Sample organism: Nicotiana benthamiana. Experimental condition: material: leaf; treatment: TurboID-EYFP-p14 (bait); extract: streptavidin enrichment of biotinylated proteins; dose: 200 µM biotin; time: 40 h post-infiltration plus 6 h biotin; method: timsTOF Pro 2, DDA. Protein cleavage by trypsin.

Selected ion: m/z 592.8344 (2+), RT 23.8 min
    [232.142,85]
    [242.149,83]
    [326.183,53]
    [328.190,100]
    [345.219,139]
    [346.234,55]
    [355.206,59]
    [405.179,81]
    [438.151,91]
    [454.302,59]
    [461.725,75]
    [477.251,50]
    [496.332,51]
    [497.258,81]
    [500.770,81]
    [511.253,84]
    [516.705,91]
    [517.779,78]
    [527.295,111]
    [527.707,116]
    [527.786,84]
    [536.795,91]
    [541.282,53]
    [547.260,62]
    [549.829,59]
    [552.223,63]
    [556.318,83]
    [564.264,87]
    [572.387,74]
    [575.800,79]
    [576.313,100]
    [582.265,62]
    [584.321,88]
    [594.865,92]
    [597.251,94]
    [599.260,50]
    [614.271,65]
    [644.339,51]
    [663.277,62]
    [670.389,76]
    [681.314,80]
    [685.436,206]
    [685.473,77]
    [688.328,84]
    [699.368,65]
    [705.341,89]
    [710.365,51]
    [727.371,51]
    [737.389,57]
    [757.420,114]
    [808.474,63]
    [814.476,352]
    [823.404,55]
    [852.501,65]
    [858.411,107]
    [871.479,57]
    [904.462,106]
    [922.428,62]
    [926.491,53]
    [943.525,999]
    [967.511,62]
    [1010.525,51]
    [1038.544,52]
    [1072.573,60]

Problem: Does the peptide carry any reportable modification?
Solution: No modification to report.

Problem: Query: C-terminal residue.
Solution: Residue: arginine (R).

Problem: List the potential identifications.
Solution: IQEENLILGR
ID confidence: confident

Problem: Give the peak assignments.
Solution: 232.142 y2; 242.149 b2; 345.219 y3; 454.302 internal-NLIL; 527.295 y9-H2O²⁺; 527.786 y9-NH3²⁺; 584.321 precursor-NH3²⁺; 597.251 b5-NH3; 614.271 b5; 685.436 y6; 699.368 a6; 727.371 b6; 814.476 y7; 823.404 b7-NH3; 926.491 y8-NH3; 943.525 y8